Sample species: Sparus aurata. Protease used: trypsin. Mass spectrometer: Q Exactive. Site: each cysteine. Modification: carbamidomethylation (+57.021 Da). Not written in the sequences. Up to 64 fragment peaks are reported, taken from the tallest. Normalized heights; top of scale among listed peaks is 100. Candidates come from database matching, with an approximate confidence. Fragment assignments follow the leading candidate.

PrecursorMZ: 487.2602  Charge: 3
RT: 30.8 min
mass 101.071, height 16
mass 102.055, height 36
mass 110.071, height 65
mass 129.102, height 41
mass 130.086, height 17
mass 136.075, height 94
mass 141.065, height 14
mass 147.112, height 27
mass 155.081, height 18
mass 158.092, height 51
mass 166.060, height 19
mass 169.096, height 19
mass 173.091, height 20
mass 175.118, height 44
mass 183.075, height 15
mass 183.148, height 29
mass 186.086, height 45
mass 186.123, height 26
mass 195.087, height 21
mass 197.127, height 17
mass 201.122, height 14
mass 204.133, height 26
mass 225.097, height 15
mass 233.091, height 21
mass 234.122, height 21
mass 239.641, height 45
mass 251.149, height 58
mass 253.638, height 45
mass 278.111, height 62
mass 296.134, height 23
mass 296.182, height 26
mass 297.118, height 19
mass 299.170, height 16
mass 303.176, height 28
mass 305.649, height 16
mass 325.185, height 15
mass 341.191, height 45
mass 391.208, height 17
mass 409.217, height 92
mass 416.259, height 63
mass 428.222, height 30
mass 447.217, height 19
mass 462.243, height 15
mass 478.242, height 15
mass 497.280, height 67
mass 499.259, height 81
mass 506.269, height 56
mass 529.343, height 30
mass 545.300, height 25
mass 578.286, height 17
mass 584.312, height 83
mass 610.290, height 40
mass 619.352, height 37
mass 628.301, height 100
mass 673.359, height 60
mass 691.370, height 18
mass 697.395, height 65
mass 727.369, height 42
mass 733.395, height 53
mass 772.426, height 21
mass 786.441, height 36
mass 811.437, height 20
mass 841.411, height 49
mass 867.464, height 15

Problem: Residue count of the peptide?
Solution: The peptide is 14 residues long.

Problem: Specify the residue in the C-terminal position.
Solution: Lysine [K].

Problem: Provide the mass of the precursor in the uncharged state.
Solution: 1458.759 Da, where the mass equals 3 times (m/z − 1.00728).

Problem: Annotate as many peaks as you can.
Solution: 147.11 (y1+ +K), 204.13 (y2+ +G), 341.19 (y3+ +H), 428.22 (y4+ +S), 499.26 (y5+ +A), 628.30 (y6+ +E), 727.37 (y7+ +V), 841.41 (y8+ +N), 251.15 (b2+ +LH), 409.22 (b4+ +GT), 506.27 (b5+ +P), 253.64 (b5++), 619.35 (b6+ +I), 733.40 (b7+ +N), 129.10 (y1-H2O+), 130.09 (y1-NH3+), 186.12 (y2-H2O+), 610.29 (y6-H2O+), 305.65 (y6-H2O++), 391.21 (b4-H2O+), 296.13 (int HGT), 325.19 (int PIN), 102.06 (imm(E)), 110.07 (imm(H))

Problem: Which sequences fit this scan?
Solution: LHGTPINVEASHGK
Confidence in the match: 99%

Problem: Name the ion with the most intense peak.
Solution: Ion y6+ is the peak at m/z 628.301: the last 6 residues (EASHGK), charge 1+.

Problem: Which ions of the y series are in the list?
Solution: y1, y2, y3, y4, y5, y6, y7 and y8.